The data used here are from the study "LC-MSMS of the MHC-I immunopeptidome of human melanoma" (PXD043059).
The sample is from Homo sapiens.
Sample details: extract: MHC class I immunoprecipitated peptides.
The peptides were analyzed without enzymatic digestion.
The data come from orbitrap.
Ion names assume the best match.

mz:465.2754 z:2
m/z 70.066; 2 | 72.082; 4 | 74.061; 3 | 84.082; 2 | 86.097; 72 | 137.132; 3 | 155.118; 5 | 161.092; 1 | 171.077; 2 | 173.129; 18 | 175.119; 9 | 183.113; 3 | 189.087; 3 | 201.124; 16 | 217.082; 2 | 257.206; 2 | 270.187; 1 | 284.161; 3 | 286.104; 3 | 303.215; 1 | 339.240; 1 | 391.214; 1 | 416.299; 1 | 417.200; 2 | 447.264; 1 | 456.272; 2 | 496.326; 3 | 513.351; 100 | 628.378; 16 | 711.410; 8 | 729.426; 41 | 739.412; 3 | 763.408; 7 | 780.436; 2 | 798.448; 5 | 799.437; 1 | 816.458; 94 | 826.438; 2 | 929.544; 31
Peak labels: y4 513.351, y7 816.458, immonium L/I 86.097, y6 729.426, precursor 929.544, a2 173.129, y5 628.378, b2 201.124, y1 175.119, y6-H2O 711.410, y7-H2O 798.448, immonium T 74.061, ST internal 189.087, y4-NH3 496.326, b3-H2O 284.161, b2-H2O 183.113, ST-H2O internal 171.077, immonium P 70.066, b4 417.200, TD internal 217.082, immonium K-NH3 84.082, precursor-H2O^2 456.272, y3 416.299, y2 303.215, ST-CO internal 161.092, y7-NH3 799.437, PLK internal 339.240
Candidate peptides:
1. ISTDPLKR (99%)
Mods: none
Monoisotopic mass: 928.5342 Da
Precursor error: +2.2 ppm
Intensity explained: 93%
Source protein: Fanconi anemia group A protein (FANCA, O15360)
Residues: 311-318
Protein's organism: Homo sapiens
Neutral mass: 928.536 Da
Order not shown by the fragments: none